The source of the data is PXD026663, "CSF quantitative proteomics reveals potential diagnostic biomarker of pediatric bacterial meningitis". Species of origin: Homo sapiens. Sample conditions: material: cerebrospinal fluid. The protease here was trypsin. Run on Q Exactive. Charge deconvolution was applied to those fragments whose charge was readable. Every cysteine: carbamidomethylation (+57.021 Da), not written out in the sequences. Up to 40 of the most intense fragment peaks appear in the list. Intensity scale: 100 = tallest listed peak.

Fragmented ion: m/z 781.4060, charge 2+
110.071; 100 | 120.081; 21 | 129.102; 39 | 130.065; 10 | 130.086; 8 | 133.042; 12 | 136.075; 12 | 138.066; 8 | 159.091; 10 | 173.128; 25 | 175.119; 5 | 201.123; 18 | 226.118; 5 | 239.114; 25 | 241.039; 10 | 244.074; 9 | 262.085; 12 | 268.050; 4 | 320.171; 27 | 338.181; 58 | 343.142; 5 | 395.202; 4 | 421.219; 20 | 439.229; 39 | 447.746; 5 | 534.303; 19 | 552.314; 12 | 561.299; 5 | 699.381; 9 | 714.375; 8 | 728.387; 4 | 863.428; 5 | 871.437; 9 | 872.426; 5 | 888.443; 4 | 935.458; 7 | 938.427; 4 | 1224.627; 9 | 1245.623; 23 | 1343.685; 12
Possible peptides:
  SLHTLFGDKLCTVA (0.90)
PTMs: only the fixed ones
Formula: C69H112N18O21S
Precursor mass error: +0.3 ppm
Cleavages seen: 6 of 13
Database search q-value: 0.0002
Protein match: Albumin (ALB, P02768)
Residues: 89-102
Organism: Homo sapiens
Observed mass: 1560.797 Da
Cleavage: one end was not made by the enzyme
Peak identities: immonium H at 110.07; b3 at 338.18; b4 at 439.23; b3-18 at 320.17; a2 at 173.13; int HT at 239.11; immonium F at 120.08; b4-18 at 421.22; b5-18 at 534.30; b2 at 201.12; b5 at 552.31; int CT at 262.09; y12-18 at 1343.69; immonium C(cam) at 133.04; b6 at 699.38; y11 at 1224.63; b8 at 871.44; int CT-18 at 244.07; y8 at 863.43